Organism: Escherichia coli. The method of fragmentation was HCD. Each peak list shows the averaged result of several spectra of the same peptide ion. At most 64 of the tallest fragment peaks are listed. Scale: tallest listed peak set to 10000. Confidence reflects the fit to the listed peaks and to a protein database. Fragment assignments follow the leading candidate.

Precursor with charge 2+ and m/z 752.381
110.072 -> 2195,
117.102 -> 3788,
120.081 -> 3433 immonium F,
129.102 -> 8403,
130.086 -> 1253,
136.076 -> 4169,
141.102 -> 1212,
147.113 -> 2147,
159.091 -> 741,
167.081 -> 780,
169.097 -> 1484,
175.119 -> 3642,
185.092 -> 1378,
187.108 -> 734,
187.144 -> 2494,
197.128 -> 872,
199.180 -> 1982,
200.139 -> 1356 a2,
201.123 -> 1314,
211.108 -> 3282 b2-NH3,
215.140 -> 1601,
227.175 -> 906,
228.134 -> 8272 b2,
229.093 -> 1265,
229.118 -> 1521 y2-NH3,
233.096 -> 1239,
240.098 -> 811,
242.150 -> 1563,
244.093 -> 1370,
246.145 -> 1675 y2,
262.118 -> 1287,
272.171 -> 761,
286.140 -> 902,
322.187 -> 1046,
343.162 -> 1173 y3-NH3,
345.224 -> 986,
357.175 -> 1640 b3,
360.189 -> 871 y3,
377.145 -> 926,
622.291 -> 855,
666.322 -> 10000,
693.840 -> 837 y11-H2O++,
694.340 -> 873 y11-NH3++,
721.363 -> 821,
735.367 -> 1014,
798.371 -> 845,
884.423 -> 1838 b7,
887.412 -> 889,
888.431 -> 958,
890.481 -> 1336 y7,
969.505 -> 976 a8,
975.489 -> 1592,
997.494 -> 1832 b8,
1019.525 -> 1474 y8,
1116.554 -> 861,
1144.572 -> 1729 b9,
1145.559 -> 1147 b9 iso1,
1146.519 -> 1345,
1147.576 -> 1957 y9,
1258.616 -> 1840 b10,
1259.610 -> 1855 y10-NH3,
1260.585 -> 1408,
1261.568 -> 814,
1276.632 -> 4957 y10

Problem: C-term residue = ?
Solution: Leucine or isoleucine [L/I].

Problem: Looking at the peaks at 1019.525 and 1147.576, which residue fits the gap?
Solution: The step is 128.051; glutamine (Q) has residue mass 128.059 and matches it.

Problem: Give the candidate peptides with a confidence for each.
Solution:
1) VQEQENRIFNNL [near certain, 99%]

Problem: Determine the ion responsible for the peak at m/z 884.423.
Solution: It is b7 at m/z 884.423: the first 7 residues (VQEQENR), charge 1+.